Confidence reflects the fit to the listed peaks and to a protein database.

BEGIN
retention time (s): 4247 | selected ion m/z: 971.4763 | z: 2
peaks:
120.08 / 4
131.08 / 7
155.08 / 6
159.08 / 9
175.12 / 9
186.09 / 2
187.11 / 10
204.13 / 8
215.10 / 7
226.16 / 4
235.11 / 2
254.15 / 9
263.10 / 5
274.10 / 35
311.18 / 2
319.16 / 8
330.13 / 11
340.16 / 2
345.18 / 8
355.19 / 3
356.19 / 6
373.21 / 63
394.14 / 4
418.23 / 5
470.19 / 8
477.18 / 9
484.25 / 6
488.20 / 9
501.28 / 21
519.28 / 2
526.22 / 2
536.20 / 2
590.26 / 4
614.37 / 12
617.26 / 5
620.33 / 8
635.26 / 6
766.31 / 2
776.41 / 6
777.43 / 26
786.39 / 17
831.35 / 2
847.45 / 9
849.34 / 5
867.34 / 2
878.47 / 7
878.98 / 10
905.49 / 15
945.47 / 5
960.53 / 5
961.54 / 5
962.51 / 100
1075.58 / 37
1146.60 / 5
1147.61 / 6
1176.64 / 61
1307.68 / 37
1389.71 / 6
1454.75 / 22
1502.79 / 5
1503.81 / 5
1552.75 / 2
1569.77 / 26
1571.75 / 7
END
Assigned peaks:
- imm. F, 120.08
- a2, 131.08
- b2, 159.08
- y1, 175.12
- internal DV-CO, 187.11
- internal DV, 215.10
- internal DF-CO, 235.11
- internal DF, 263.10
- b3, 274.10
- internal DVD, 330.13
- y3-NH3, 356.19
- y3, 373.21
- internal DFM, 394.14
- b5-H2O, 470.19
- y4-NH3, 484.25
- b5, 488.20
- y4, 501.28
- y5, 614.37
- b6-H2O, 617.26
- b6, 635.26
- b7, 766.31
- y6, 777.43
- b8-H2O, 849.34
- b8, 867.34
- y7, 905.49
- y8-NH3, 945.47
- y8, 962.51
- y9, 1075.58
- y10, 1176.64
- y11, 1307.68
- y12, 1454.75
- y13-NH3, 1552.75
- y13, 1569.77
Peptide call: SADVDFMTIGQYLQPTR
How sure: 99%
Modified residues: none; Chemical formula: C85H132N22O28S; Monoisotopic mass: 1940.9302 Da; Precursor error: +4.0 ppm; Backbone bonds with an ion: 14 of 16; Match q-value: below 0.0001; Neutral mass: 1940.938 Da; Residues the ladder does not order: S1-A2, P15-T16
Likely also present: ANPGVLNQWLAGVTTVDGK [z=2] - b2 186.09, y2 204.13, y3 319.16, b4 340.16, y4 418.23, y5 519.28, y6 620.33, y9 847.45, y10 960.53

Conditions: The sample was obtained from Brucella abortus. Experimental condition: strain: 104-M; material: cells. Proteolysis was carried out with trypsin. Run on Q Exactive.